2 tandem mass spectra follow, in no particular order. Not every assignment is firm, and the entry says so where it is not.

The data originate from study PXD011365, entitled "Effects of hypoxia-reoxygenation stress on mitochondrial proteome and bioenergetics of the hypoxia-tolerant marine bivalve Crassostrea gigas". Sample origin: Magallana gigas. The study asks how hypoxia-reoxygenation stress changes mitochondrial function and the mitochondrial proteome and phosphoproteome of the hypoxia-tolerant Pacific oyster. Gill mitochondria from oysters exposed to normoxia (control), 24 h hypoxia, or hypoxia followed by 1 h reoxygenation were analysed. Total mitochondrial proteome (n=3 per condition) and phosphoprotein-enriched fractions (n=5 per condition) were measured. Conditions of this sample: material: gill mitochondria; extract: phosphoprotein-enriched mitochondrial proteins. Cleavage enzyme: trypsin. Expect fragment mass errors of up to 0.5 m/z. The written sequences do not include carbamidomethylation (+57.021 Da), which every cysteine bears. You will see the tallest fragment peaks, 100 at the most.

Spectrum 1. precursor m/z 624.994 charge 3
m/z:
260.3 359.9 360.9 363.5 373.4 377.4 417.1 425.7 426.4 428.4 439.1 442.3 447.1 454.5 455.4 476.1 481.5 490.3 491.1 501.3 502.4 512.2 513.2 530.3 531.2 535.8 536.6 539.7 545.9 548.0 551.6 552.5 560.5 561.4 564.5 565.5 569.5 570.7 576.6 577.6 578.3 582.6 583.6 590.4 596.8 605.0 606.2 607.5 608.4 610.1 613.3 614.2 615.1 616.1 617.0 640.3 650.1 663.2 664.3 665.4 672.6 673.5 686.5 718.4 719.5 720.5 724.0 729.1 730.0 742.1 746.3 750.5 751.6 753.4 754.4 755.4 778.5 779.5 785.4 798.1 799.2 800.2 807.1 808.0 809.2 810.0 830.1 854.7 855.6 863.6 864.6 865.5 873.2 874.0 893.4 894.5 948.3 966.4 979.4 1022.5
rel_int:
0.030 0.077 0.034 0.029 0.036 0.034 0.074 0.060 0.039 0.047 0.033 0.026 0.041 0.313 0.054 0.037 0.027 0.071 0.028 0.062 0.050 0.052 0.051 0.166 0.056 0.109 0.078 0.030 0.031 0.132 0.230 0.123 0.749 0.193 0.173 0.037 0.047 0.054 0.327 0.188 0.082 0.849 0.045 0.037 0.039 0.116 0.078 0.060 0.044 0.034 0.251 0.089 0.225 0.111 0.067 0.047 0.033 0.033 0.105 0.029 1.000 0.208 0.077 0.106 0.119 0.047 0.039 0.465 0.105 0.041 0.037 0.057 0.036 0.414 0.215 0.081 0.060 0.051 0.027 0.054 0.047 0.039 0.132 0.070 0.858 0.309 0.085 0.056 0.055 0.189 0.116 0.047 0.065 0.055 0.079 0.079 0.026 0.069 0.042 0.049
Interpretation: none found
Measured neutral mass: 1871.960 Da

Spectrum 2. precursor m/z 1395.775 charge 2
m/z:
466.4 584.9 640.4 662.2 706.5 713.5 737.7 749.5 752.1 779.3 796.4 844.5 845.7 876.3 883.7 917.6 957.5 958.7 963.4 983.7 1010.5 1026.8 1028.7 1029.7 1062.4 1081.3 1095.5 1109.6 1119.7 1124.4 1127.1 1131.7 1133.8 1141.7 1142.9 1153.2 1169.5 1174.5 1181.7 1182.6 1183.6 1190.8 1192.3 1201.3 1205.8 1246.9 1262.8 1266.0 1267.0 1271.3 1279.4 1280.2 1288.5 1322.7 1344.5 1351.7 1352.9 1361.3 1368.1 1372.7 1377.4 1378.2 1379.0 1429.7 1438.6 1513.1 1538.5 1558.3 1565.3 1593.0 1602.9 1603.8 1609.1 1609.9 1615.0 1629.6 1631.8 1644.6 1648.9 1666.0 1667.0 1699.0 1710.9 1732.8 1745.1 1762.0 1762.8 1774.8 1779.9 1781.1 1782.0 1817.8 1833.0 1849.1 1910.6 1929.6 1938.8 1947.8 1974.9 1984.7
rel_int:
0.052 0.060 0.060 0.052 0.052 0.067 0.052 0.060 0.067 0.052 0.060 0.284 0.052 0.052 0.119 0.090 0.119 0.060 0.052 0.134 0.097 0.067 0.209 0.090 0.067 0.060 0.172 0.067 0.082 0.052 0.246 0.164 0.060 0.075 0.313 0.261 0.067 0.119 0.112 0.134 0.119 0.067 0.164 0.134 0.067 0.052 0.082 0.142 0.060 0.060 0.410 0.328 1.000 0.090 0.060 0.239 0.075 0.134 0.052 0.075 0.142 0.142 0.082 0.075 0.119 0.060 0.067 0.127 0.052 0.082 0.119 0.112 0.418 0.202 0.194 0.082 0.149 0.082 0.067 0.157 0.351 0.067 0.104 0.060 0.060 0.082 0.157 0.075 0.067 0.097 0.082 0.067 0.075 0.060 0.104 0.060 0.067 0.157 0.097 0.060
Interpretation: unknown
Measured neutral mass: 2789.535 Da